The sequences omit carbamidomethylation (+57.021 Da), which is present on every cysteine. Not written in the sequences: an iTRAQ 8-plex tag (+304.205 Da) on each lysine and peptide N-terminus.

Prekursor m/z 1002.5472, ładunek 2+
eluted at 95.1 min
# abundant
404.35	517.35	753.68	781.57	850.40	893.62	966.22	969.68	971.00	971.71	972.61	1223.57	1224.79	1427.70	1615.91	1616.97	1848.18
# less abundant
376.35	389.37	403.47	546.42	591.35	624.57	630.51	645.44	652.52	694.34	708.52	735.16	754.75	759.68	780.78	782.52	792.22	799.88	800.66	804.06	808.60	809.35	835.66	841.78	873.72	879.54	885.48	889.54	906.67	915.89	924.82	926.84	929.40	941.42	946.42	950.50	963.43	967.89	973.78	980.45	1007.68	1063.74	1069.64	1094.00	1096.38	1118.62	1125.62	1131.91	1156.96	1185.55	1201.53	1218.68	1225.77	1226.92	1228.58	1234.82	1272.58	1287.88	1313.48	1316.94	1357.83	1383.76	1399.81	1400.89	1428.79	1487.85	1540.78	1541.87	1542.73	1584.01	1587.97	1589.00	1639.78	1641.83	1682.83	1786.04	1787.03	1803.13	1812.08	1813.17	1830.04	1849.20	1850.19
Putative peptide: VLLESEQFLTELTR with a sodium ion in place of a proton (+21.982 Da) (unlocalised) (confidence 0.90)
Observed mass: 2003.080 Da
What each peak is: a1 376.35; y3 389.37; b1 404.35; b2 517.35; b3 630.51; b4 781.57; b4 13C 782.52; y7 879.54; a6 969.68; y8 1007.68; y9-H2O 1118.62; b7 1125.62; y10 1223.57; b8 1272.58; y12 1487.85; b11 1615.91; b11 13C 1616.97; b13-H2O 1812.08; b13-H2O 13C 1813.17; b13 1830.04

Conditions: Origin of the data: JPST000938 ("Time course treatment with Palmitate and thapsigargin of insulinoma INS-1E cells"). The sample originates from Rattus rattus. Experimental condition: material: INS-1E insulinoma cells; strain: INS-1E. Protease used: trypsin. These are CID spectra acquired on LTQ Orbitrap Velos. The fragment scans are low resolution (about ±0.5 m/z).